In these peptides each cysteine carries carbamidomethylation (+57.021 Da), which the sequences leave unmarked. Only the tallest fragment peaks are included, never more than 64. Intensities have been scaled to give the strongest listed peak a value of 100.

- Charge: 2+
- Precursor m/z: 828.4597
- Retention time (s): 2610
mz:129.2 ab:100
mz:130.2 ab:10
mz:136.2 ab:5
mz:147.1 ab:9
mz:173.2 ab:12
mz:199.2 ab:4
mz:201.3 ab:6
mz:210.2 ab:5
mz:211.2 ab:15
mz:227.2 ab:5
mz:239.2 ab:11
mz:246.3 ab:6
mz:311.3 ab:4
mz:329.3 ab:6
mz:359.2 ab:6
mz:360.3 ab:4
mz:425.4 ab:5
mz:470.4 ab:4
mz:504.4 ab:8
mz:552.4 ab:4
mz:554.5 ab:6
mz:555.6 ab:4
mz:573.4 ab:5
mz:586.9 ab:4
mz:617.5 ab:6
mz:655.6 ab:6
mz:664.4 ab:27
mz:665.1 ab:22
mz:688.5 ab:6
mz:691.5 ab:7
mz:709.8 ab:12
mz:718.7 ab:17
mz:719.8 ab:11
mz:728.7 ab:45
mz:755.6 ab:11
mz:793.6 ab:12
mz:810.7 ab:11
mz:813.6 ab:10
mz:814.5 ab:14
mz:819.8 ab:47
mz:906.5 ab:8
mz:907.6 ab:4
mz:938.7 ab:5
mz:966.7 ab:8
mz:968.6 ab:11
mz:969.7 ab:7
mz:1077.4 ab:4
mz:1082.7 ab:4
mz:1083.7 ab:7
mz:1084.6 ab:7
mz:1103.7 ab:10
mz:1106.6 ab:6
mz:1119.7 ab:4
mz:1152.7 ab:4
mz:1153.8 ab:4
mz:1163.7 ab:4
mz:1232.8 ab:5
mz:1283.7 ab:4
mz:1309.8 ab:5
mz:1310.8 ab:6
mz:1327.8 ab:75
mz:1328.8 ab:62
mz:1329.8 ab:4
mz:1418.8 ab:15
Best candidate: SLKPFDLHTIGNSVK - 99%
Precursor error: +0.4 ppm; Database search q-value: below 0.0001
Assignments: 129.2 (y1-H2O); 1327.8 (y12); 1328.8 (y12 13C); 819.8 (parent-H2O^2); 728.7 (y13^2); 664.4 (y12^2); 718.7 (y7); 173.2 (a2); 968.6 (y9); 755.6 (b14^2); 147.1 (y1); 504.4 (y5); 1083.7 (y10); 969.7 (y9 13C); 329.3 (b3); 617.5 (y6); 246.3 (y2); 201.3 (b2); 688.5 (b6); 1310.8 (y12-NH3); 1309.8 (y12-H2O); 573.4 (b5); 938.7 (b8); 311.3 (b3-H2O); 1152.7 (b10)

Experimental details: The sample was sourced from Arabidopsis thaliana. Affinity purification-mass spectrometry was used to identify proteins interacting with the Arabidopsis histone H3K4 methyltransferase SDG2 and the COMPASS-like subunit S2Lb. Immunoprecipitates from myc-SDG2 and S2Lb-GFP expressing seedlings were compared with wild-type seedling controls across biological replicates. Conditions of this sample: material: seedlings; time: 10 days old. Proteins were digested with trypsin. The mass spectrometer was Orbitrap Fusion. MS2 resolution: low (0.5 m/z tolerance).